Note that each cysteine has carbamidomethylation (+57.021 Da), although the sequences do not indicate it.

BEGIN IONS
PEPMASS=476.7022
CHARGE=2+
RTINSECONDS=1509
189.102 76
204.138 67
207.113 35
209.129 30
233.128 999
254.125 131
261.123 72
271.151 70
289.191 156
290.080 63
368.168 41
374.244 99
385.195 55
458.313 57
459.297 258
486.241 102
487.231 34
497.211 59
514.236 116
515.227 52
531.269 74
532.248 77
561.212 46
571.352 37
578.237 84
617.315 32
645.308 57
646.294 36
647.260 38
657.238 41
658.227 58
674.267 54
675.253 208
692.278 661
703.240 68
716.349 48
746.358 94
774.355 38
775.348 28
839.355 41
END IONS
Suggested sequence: (+26)-SFNRNEC
Chance of being right: 0.80
Ions assigned: 578.237 is y4 | 692.278 is y5 | 839.355 is y6 | 261.123 is b2 | 531.269 is b4 | 645.308 is b5 | 774.355 is b6 | 290.080 is y2-H2O | 561.212 is y4-NH3 | 674.267 is y5-H2O | 675.253 is y5-NH3 | 514.236 is b4-NH3 | 233.128 is a2 | 617.315 is a5 | 746.358 is a6 | 271.151 is internal-NR | 385.195 is internal-NRN

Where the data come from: Cleavage enzyme: trypsin. Mass spectrometer Q Exactive, fragmentation HCD.